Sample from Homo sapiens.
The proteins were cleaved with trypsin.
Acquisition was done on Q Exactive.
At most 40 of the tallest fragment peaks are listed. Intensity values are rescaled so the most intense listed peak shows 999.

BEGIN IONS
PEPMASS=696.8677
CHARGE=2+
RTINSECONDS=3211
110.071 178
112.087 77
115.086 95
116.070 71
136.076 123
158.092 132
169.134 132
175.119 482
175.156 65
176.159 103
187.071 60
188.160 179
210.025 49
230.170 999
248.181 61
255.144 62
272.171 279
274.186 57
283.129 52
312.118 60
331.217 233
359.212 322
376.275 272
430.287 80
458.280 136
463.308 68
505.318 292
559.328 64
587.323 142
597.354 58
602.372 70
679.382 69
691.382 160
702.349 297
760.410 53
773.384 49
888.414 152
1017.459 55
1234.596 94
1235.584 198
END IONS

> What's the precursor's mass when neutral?
The m/z less the proton mass (1.00728), all multiplied by 2, is 1391.721 Da.

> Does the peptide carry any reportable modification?
Yes, the peptide has a TMT 6/10/11-plex tag on the N-terminus and a TMT 6/10/11-plex tag on K8.

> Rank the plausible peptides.
[+229.1629]-EVEDADEK[+229.1629] [99%]

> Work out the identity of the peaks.
- 376.275: y1 +K[+229.1629]
- 505.318: y2 +E
- 691.382: y4 +AD
- 359.212: b1 +[+229.1629]-E
- 458.280: b2 +V
- 587.323: b3 +E
- 702.349: b4 +D
- 773.384: b5 +A
- 888.414: b6 +D
- 1017.459: b7 +E
- 331.217: a1
- 430.287: a2
- 559.328: a3
- 230.170: cleaved tag

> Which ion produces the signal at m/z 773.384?
m/z 773.384 is labelled b5, which refers to the first 5 residues (EVEDA), charge 1+.

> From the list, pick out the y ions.
y1, y2 and y4.

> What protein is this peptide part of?
17S U2 SnRNP complex component HTATSF1 (HTATSF1, O43719), residues 688 to 695.